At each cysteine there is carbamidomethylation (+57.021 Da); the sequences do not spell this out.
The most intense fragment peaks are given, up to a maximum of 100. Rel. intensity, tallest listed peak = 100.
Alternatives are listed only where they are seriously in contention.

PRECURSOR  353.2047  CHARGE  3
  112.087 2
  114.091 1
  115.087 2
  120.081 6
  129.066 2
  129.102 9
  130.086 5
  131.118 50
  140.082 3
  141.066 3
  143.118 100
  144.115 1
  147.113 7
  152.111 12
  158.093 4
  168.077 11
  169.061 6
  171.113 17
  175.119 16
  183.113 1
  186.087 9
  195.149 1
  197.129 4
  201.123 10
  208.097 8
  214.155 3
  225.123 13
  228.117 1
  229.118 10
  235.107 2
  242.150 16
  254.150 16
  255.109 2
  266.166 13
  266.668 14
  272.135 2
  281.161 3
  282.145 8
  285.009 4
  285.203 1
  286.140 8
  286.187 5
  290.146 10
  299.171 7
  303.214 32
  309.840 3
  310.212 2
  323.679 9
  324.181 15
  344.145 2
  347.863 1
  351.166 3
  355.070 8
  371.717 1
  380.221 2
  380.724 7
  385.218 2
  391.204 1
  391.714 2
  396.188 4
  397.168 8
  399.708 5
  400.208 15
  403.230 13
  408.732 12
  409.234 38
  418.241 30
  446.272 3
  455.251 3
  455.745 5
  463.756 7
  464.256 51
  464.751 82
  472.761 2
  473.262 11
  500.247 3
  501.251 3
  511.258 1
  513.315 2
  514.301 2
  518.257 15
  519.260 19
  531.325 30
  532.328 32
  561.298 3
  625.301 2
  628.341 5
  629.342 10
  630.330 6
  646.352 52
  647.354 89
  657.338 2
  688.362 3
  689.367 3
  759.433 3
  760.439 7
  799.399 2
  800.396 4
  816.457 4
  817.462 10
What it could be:
  LQGVEEVKR: secure, 99%
Formula: C45H80N14O15 | Monoisotopic mass: 1056.5928 Da | Share of listed intensity explained: 18% | Bonds covered: 6 of 8 | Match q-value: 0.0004 | Source protein: Protein-cysteine N-palmitoyltransferase HHAT (HHAT, Q5VTY9) | Position in protein: 149-157 | Organism: Homo sapiens | Order not fixed by the main ion series: V4-E5, E6-V7
Peak annotations:
112.087  R-NH3 immonium
152.111  y2++
158.093  y1-NH3
175.119  y1
214.155  a2
225.123  b2-NH3
242.150  b2
266.166  y4++
281.161  b3-H2O
282.145  b3-NH3
285.203  y2-H2O
286.140  internal GVE
286.187  y2-NH3
299.171  b3
303.214  y2
380.221  y6++
408.732  y7++
463.756  y8-H2O++
472.761  y8++
513.315  y4-H2O
514.301  y4-NH3
531.325  y4
759.433  y6
816.457  y7

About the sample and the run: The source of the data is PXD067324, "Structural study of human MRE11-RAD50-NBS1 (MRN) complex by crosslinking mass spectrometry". This one is from Homo sapiens. The sample: material: purified recombinant MRN complex with ATM and DNA; strain: Expi293F (expression host); treatment: BS3 crosslinking with 80 bp dsDNA, ATP and ATM; extract: in-gel trypsin digest. Digested with trypsin. Data acquired on Orbitrap Exploris 480. Peaks come from MaxQuant's processed lists, in which most multiply charged fragments are given as 1+.